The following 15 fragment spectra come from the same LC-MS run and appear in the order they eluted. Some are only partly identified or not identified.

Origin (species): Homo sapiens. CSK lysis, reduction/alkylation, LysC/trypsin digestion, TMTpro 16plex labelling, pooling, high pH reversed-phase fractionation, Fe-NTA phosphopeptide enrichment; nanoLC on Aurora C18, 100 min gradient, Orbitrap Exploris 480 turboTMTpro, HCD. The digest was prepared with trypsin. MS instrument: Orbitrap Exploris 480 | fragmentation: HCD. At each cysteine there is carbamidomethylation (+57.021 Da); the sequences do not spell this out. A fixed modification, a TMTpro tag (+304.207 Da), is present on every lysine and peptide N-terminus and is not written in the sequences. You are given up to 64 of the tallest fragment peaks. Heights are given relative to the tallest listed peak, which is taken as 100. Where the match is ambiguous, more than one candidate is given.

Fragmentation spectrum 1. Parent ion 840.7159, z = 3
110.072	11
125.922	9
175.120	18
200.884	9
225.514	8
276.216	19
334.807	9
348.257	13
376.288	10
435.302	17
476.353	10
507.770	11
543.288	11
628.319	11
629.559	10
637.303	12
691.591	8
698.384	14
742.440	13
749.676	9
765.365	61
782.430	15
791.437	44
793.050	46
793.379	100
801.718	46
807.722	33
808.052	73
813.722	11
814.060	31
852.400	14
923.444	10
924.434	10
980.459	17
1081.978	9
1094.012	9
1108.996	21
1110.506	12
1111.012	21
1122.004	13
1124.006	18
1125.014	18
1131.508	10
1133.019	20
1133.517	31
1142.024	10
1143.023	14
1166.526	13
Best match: AHRDTEATS(+79.97)GEGASQSNNFR via the M+1 peak (confidence 0.75); else AHRDTEAT(+79.97)SGEGASQSNNFR via the M+1 peak (confidence 0.15)
Fragment matches for the first candidate: 110.072 = immonium H; 175.120 = y_1; 348.257 = a_1; 507.770 = b_6^2+; 543.288 = b_7^2+; 628.319 = b_9-H3PO4^2+; 637.303 = y_5; 765.365 = y_6; 807.722 = p-H3PO4^3+; 808.052 = p-H3PO4^3+ 13C; 852.400 = y_7; 923.444 = y_8; 980.459 = y_9; 1166.526 = y_11

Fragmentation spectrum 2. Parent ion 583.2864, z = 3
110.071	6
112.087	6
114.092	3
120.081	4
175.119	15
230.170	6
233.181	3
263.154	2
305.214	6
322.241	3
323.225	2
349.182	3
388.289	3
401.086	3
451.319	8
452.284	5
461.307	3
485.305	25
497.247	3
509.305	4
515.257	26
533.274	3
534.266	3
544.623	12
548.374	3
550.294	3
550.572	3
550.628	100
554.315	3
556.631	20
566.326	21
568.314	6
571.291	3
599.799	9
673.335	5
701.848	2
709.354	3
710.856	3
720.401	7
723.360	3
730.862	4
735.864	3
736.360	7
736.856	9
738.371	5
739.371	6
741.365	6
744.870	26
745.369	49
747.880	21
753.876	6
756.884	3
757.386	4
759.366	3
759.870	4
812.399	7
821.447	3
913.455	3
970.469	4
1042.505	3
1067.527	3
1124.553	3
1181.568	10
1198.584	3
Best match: FGGPGTASRPS(+79.97)SSR (confidence 0.70); else FGGPGTASRPSSS(+79.97)R (confidence 0.15); else FGGPGTAS(+79.97)RPSSSR (confidence 0.05); else FGGPGTASRPSS(+79.97)SR (confidence 0.05)
Fragment matches for the first candidate: 112.087 = immonium R-NH3; 120.081 = immonium F; 175.119 = y_1; 305.214 = intact tag; 349.182 = y_3; 452.284 = b_1; 509.305 = b_2; 515.257 = y_5-H3PO4; 550.628 = p-H3PO4^3+; 566.326 = b_3; 568.314 = b_9^2+; 571.291 = y_12-H3PO4^2+; 599.799 = y_13-H3PO4^2+; 720.401 = b_5; 821.447 = b_6; 1198.584 = y_13-H3PO4

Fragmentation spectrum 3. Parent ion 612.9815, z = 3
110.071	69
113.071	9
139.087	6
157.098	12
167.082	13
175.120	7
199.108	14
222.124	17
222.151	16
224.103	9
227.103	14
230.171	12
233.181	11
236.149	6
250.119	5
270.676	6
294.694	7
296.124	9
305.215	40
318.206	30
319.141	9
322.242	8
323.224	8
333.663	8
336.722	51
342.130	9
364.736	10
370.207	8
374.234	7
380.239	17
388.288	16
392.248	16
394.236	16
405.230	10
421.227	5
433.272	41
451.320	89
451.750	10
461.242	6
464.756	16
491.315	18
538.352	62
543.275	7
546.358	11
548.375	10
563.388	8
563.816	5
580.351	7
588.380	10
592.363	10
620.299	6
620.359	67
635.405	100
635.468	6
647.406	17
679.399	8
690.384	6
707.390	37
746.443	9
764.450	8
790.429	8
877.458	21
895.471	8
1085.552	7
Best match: SVESTS(+79.97)PEPSK via the M+1 peak (confidence 0.80); else SVEST(+79.97)SPEPSK via the M+1 peak (confidence 0.15)
Fragment matches for the first candidate: 199.108 = PE-CO internal; 227.103 = PE internal; 305.215 = intact tag; 318.206 = y_3^2+; 392.248 = b_1; 451.320 = y_1; 491.315 = b_2; 538.352 = y_2; 592.363 = a_3; 620.359 = b_3; 635.405 = y_3; 679.399 = a_4; 707.390 = b_4; 746.443 = y_4-H2O; 764.450 = y_4; 790.429 = b_5-H2O; 877.458 = b_6-H3PO4

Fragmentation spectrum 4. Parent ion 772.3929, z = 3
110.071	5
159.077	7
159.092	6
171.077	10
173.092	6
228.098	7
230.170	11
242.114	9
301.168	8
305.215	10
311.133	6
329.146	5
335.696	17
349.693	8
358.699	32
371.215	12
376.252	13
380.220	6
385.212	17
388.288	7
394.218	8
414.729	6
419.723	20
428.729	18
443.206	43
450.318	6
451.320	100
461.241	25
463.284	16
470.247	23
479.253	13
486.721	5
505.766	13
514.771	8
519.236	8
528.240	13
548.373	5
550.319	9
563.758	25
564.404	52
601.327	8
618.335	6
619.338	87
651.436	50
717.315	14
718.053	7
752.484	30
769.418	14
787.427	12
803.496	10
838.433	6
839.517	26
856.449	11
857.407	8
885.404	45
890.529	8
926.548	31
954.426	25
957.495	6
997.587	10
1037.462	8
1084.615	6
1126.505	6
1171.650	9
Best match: ASSS(+79.97)PASTASSASSTSLK (confidence 0.95)
Mass error: +0.8 ppm
Peptide ends: one end was not made by the enzyme
Fragment matches: 159.077 = AS internal; 173.092 = TA internal; 305.215 = intact tag; 376.252 = b_1; 451.320 = y_1; 463.284 = b_2; 550.319 = b_3; 564.404 = y_2; 619.338 = b_4-H3PO4; 651.436 = y_3; 717.315 = b_4; 752.484 = y_4; 787.427 = b_6-H3PO4; 839.517 = y_5; 857.407 = a_6; 885.404 = b_6; 926.548 = y_6; 954.426 = b_7-H2O; 997.587 = y_7; 1084.615 = y_8; 1126.505 = b_9-H2O; 1171.650 = y_9

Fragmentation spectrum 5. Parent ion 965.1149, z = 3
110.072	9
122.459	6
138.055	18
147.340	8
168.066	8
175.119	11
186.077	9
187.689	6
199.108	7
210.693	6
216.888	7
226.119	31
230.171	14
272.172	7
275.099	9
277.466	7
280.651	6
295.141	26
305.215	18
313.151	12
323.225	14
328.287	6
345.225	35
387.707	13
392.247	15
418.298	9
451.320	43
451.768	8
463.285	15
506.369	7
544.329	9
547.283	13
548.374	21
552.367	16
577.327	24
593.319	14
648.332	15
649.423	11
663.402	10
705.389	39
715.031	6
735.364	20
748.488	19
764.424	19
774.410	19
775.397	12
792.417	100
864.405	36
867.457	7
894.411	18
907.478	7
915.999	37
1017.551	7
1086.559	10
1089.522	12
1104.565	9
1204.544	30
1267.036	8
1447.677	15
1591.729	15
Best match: SANQSPQSVGSSGVDS(+79.97)GVESTSDGLR via the M+1 peak (confidence 0.95)
Fragment matches: 175.119 = y_1; 226.119 = PQ internal; 295.141 = QSP-H2O internal; 305.215 = intact tag; 313.151 = QSP internal; 345.225 = y_3; 392.247 = b_1; 463.285 = b_2; 547.283 = y_5; 577.327 = b_3; 648.332 = y_6; 705.389 = b_4; 735.364 = y_7; 764.424 = a_5; 774.410 = b_5-H2O; 775.397 = b_5-NH3; 792.417 = b_5; 864.405 = y_8; 1086.559 = b_8-H2O; 1089.522 = y_11-H3PO4; 1104.565 = b_8; 1204.544 = y_12-H3PO4; 1447.677 = y_15-H3PO4; 1591.729 = y_17-H3PO4

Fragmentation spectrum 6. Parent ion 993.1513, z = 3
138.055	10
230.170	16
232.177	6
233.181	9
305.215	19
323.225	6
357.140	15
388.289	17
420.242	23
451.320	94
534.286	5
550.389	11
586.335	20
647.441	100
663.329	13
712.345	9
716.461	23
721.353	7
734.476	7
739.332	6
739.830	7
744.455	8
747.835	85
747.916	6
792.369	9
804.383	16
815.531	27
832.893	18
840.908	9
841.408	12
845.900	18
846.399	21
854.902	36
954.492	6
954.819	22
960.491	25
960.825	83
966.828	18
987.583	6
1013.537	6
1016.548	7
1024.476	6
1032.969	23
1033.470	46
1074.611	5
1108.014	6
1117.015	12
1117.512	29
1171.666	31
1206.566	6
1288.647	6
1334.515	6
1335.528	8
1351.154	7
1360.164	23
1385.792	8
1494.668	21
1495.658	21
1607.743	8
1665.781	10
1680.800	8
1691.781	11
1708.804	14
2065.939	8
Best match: DNEEREQSSDLTPSGDVS(+79.97)PVK (confidence 0.99)
Mass error: +3.7 ppm
Fragment matches: 305.215 = intact tag; 357.140 = PSGD internal; 420.242 = b_1; 451.320 = y_1; 534.286 = b_2; 550.389 = y_2; 586.335 = y_9-H3PO4^2+; 647.441 = y_3; 663.329 = b_3; 716.461 = y_4-H3PO4; 747.835 = b_10^2+; 792.369 = b_4; 804.383 = b_11^2+; 815.531 = y_5-H3PO4; 845.900 = b_12-H2O^2+; 846.399 = b_12-H2O^2+ 13C; 854.902 = b_12^2+; 960.491 = p-H3PO4^3+; 960.825 = p-H3PO4^3+ 13C; 987.583 = y_7-H3PO4; 1032.969 = b_16^2+; 1033.470 = b_16^2+ 13C; 1074.611 = y_8-H3PO4; 1117.015 = b_18-H3PO4^2+; 1117.512 = b_18-H3PO4^2+ 13C; 1171.666 = y_9-H3PO4; 1385.792 = y_11-H3PO4; 1494.668 = b_10; 1607.743 = b_11; 1680.800 = a_12; 1691.781 = b_12-NH3; 1708.804 = b_12

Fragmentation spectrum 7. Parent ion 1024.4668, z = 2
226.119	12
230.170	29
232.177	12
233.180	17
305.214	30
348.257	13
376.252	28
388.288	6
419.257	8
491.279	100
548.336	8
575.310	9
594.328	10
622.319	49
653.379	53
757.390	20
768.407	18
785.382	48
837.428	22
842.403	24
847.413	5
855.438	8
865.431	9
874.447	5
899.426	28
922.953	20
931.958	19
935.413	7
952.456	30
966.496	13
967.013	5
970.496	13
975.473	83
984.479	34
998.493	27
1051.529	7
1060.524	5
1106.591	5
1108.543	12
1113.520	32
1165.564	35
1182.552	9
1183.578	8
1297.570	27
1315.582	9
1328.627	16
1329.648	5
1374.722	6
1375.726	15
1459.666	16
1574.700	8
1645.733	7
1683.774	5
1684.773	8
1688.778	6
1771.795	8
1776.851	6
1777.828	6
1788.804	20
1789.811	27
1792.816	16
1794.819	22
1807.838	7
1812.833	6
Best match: ADMYGGVDS(+79.97)DKDS (confidence 0.99)
Mass error: +4.3 ppm
Peptide ends: one end was not made by the enzyme
Fragment matches: 305.214 = intact tag; 348.257 = a_1; 376.252 = b_1; 491.279 = b_2; 548.336 = DK internal; 594.328 = a_3; 622.319 = b_3; 653.379 = y_3; 757.390 = a_4; 768.407 = y_4; 785.382 = b_4; 837.428 = y_5-H3PO4; 842.403 = b_5; 899.426 = b_6; 922.953 = b_12-H3PO4^2+; 935.413 = y_5; 952.456 = y_6-H3PO4; 970.496 = a_7; 975.473 = p-H3PO4^2+; 998.493 = b_7; 1051.529 = y_7-H3PO4; 1108.543 = y_8-H3PO4; 1113.520 = b_8; 1165.564 = y_9-H3PO4; 1182.552 = b_9-H3PO4; 1297.570 = b_10-H3PO4; 1328.627 = y_10-H3PO4; 1459.666 = y_11-H3PO4; 1574.700 = y_12-H3PO4

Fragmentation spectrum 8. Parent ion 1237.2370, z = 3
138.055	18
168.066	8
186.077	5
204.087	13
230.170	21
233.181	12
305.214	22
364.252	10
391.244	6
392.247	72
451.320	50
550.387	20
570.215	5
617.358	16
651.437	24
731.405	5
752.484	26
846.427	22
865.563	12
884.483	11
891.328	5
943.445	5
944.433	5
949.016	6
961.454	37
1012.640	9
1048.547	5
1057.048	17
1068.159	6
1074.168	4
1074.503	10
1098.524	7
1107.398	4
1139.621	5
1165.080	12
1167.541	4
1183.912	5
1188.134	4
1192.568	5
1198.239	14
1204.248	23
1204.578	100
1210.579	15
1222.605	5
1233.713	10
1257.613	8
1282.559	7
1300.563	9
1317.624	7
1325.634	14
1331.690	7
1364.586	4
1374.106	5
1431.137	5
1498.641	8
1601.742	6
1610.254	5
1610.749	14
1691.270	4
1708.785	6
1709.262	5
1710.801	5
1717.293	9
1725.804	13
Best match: SPQNDDHS(+79.97)DTDSEENRDNQQFLTTVK via the M+1 peak (confidence 0.95)
Fragment matches: 305.214 = intact tag; 364.252 = a_1; 392.247 = b_1; 451.320 = y_1; 550.387 = y_2; 570.215 = PQNDD internal; 617.358 = b_3; 651.437 = y_3; 731.405 = b_4; 752.484 = y_4; 846.427 = b_5; 865.563 = y_5; 884.483 = y_12^2+; 943.445 = b_6-H2O; 944.433 = b_6-NH3; 949.016 = y_13^2+; 961.454 = b_6; 1012.640 = y_6; 1048.547 = y_15-NH3^2+; 1057.048 = y_15^2+; 1098.524 = b_7; 1165.080 = y_17^2+; 1167.541 = b_8-H3PO4; 1204.248 = p-H3PO4^3+; 1204.578 = p-H3PO4^3+ 13C; 1222.605 = y_18^2+; 1282.559 = b_9-H3PO4; 1325.634 = y_20-H3PO4^2+; 1498.641 = b_11-H3PO4; 1610.254 = y_25-H3PO4^2+; 1610.749 = y_25-H3PO4^2+ 13C

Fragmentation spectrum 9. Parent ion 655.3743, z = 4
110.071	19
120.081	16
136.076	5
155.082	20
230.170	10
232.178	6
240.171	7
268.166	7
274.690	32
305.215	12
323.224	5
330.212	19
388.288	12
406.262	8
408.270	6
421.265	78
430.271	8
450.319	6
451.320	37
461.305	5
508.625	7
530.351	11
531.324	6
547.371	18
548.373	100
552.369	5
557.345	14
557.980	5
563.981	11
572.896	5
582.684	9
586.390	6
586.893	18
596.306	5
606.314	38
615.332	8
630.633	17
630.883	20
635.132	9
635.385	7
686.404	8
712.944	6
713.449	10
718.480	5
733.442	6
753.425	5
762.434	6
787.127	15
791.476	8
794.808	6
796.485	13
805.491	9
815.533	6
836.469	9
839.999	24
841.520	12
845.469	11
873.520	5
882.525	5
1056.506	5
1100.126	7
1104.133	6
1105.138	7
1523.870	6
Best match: TPRIS(+79.97)PPIKEEETK via the M+1 peak (confidence 0.99)
Fragment matches: 305.215 = intact tag; 330.212 = b_3^2+; 406.262 = b_1; 421.265 = b_5-H3PO4^2+; 451.320 = y_1; 552.369 = y_2; 615.332 = b_8-NH3^2+; 630.633 = p-H3PO4^4+; 630.883 = p-H3PO4^4+ 13C; 686.404 = y_6^2+; 791.476 = y_8^2+; 839.999 = b_9^2+; 841.520 = b_5-H3PO4

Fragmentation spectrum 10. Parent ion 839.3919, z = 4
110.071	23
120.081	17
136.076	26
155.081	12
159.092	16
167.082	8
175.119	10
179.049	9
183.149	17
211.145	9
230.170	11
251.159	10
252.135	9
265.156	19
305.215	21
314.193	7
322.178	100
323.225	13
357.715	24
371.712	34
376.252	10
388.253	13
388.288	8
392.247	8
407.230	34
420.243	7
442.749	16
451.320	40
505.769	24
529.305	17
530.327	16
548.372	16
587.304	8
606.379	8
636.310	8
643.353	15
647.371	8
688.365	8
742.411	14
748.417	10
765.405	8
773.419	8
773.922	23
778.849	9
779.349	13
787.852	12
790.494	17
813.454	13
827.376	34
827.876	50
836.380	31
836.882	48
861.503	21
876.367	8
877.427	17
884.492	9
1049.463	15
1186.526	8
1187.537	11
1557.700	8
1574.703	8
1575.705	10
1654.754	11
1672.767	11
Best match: SHNVAAGS(+79.97)YEAPLPPGSFHGDFAYGTYR via the M+2 peak (confidence 0.95)
Fragment matches: 110.071 = immonium H; 120.081 = immonium F; 136.076 = immonium Y; 155.081 = PG internal; 175.119 = y_1; 183.149 = PL-CO internal; 211.145 = PL internal; 252.135 = PPG internal; 265.156 = b_2^2+; 305.215 = intact tag; 322.178 = b_3^2+; 371.712 = b_4^2+; 392.247 = b_1; 407.230 = b_5^2+; 442.749 = b_6^2+; 505.769 = b_8-H3PO4^2+; 529.305 = b_2; 587.304 = b_9-H3PO4^2+; 643.353 = b_3; 742.411 = b_4; 778.849 = y_14-H2O^2+; 779.349 = y_14-NH3^2+; 787.852 = y_14^2+; 813.454 = b_5; 827.376 = y_15-H2O^2+; 827.876 = y_15-H2O^2+ 13C; 836.380 = y_15^2+; 836.882 = y_15^2+ 13C; 877.427 = y_7; 884.492 = b_6; 1049.463 = y_9; 1186.526 = y_10; 1187.537 = y_10 13C; 1574.703 = y_14; 1575.705 = y_14 13C

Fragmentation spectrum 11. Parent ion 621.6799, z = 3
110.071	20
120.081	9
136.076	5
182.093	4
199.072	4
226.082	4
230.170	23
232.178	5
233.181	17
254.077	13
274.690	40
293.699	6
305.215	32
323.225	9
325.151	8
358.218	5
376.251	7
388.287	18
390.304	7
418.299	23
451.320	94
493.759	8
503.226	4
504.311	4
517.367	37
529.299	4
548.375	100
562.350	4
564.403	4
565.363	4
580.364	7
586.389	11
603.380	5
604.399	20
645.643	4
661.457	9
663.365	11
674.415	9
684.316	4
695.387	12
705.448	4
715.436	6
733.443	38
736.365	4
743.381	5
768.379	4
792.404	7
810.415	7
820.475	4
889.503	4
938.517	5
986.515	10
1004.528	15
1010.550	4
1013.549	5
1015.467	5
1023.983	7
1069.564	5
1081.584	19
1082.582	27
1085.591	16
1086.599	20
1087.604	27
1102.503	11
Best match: LVSESS(+79.97)DVLPK via the M+1 peak (confidence 0.95)
Fragment matches: 274.690 = y_2^2+; 305.215 = intact tag; 390.304 = a_1; 418.299 = b_1; 451.320 = y_1; 517.367 = b_2; 548.375 = y_2; 586.389 = b_3-H2O; 604.399 = b_3; 661.457 = y_3; 705.448 = a_4; 715.436 = b_4-H2O; 733.443 = b_4; 820.475 = b_5; 889.503 = b_6-H3PO4; 1004.528 = b_7-H3PO4; 1102.503 = b_7

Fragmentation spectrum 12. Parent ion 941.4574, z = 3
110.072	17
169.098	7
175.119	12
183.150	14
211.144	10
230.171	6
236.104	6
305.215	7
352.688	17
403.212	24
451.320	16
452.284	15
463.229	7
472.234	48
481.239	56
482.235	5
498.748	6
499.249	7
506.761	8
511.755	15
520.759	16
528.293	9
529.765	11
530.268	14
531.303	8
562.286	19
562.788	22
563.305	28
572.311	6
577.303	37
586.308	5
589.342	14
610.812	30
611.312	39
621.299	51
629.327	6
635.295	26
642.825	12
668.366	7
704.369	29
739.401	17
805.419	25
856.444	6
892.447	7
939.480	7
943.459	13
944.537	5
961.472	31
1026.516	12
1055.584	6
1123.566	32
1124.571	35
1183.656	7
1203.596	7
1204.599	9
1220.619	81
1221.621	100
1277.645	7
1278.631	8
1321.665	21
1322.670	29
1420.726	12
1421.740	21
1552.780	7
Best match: FHDTSS(+79.97)PLMVTPPSAEAHWAVR via the M+2 peak (confidence 0.98)
Fragment matches: 110.072 = immonium H; 175.119 = y_1; 183.150 = PL-CO internal; 211.144 = PL internal; 305.215 = intact tag; 352.688 = b_3^2+; 403.212 = b_4^2+; 452.284 = b_1; 481.239 = b_6-H3PO4^2+; 529.765 = b_7-H3PO4^2+; 530.268 = b_7-H3PO4^2+ 13C; 531.303 = y_4; 562.286 = y_10^2+; 562.788 = y_10^2+ 13C; 586.308 = b_8-H3PO4^2+; 589.342 = b_2; 610.812 = y_11^2+; 611.312 = y_11^2+ 13C; 635.295 = b_8^2+; 668.366 = y_5; 704.369 = b_3; 739.401 = y_6; 805.419 = b_4; 892.447 = b_5; 939.480 = y_8; 961.472 = b_6-H3PO4; 1026.516 = y_9; 1123.566 = y_10; 1124.571 = y_10 13C; 1203.596 = y_11-NH3; 1204.599 = y_11-NH3 13C; 1220.619 = y_11; 1221.621 = y_11 13C; 1321.665 = y_12; 1322.670 = y_12 13C; 1420.726 = y_13; 1421.740 = y_13 13C

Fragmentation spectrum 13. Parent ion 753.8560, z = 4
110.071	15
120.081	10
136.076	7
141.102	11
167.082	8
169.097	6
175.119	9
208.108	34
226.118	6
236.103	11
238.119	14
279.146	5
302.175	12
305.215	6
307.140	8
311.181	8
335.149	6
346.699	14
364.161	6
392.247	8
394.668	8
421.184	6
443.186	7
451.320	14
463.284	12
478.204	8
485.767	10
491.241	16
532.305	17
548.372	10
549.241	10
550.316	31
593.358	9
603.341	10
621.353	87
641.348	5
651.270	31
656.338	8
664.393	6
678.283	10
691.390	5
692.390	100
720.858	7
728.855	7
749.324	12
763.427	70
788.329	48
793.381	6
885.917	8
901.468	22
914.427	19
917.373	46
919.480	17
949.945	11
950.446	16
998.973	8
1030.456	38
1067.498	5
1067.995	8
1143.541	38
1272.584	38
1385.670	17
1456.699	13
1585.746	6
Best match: SASAAASS(+79.97)PAGGGAEALELLEHCGVCR (confidence 0.85); else SASAAAS(+79.97)SPAGGGAEALELLEHCGVCR (confidence 0.10)
Mass error: +4.8 ppm
Peptide ends: one end was not made by the enzyme
Fragment matches for the first candidate: 110.071 = immonium H; 141.102 = PA-CO internal; 169.097 = PA internal; 175.119 = y_1; 226.118 = PAG internal; 305.215 = intact tag; 335.149 = y_2; 392.247 = b_1; 394.668 = y_6^2+; 463.284 = b_2; 491.241 = y_4; 532.305 = b_3-H2O; 550.316 = b_3; 593.358 = a_4; 603.341 = b_4-H2O; 621.353 = b_4; 651.270 = y_5; 664.393 = a_5; 692.390 = b_5; 728.855 = y_12^2+; 763.427 = b_6; 788.329 = y_6; 793.381 = y_13^2+; 885.917 = y_16^2+; 914.427 = y_17^2+; 917.373 = y_7; 919.480 = b_8-H3PO4; 949.945 = y_18^2+; 950.446 = y_18^2+ 13C; 1030.456 = y_8; 1143.541 = y_9; 1272.584 = y_10; 1385.670 = y_11; 1456.699 = y_12; 1585.746 = y_13

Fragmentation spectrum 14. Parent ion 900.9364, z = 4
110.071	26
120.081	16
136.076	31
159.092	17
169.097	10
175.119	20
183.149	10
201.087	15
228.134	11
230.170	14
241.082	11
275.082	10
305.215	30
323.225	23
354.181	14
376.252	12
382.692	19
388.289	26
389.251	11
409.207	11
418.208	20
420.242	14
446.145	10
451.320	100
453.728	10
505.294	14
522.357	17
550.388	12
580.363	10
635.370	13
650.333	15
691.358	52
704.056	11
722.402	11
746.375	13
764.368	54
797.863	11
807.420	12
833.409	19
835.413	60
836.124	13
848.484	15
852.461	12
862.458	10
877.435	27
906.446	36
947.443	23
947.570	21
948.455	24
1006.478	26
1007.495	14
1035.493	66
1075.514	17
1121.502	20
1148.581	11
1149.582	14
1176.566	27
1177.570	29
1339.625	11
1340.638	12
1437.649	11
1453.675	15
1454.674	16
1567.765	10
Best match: DTEGGAAEINCN(+0.98)GVIEVINYTQNSNNETLR (confidence 0.40); else DTEGGAAEINCNGVIEVINYTQNSNNETLR via the M+1 peak (confidence 0.40); else DTEGGAAEIN(+0.98)CNGVIEVINYTQNSNNETLR (confidence 0.05)
Fragment matches for the first candidate: 136.076 = immonium Y; 175.119 = y_1; 305.215 = intact tag; 389.251 = y_3; 420.242 = b_1; 650.333 = b_3; 746.375 = y_6; 764.368 = b_5; 807.420 = a_6; 833.409 = y_7; 835.413 = b_6; 906.446 = b_7; 947.443 = y_8; 1007.495 = a_8; 1035.493 = b_8; 1075.514 = y_9; 1148.581 = b_9; 1149.582 = b_9 13C; 1176.566 = y_10; 1177.570 = y_10 13C; 1339.625 = y_11; 1340.638 = y_11 13C; 1453.675 = y_12; 1454.674 = y_12 13C

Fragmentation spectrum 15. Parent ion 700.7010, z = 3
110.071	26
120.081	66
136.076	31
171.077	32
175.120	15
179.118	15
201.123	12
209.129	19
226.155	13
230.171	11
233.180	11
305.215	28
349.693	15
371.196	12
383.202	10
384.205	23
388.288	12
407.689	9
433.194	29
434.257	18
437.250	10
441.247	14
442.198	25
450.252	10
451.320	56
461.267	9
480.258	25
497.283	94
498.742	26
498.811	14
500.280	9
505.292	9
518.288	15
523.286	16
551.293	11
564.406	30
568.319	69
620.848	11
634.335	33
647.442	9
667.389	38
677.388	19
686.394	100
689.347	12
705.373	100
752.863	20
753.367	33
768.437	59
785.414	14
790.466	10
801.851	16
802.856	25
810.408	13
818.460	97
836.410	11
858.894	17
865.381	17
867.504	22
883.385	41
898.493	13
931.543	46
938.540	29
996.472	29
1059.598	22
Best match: SS(+79.97)GPTSLFAVTVAPPGAR via the M+1 peak (confidence 0.65); else S(+79.97)SGPTSLFAVTVAPPGAR via the M+1 peak (confidence 0.30)
Fragment matches for the first candidate: 120.081 = immonium F; 175.120 = y_1; 305.215 = intact tag; 383.202 = y_4-NH3; 434.257 = y_9^2+; 461.267 = b_2-H3PO4; 480.258 = y_5-NH3; 497.283 = y_5; 518.288 = b_3-H3PO4; 551.293 = y_6-NH3; 568.319 = y_6; 667.389 = y_7; 768.437 = y_8; 867.504 = y_9; 883.385 = b_6-H2O; 938.540 = y_10; 996.472 = b_7-H2O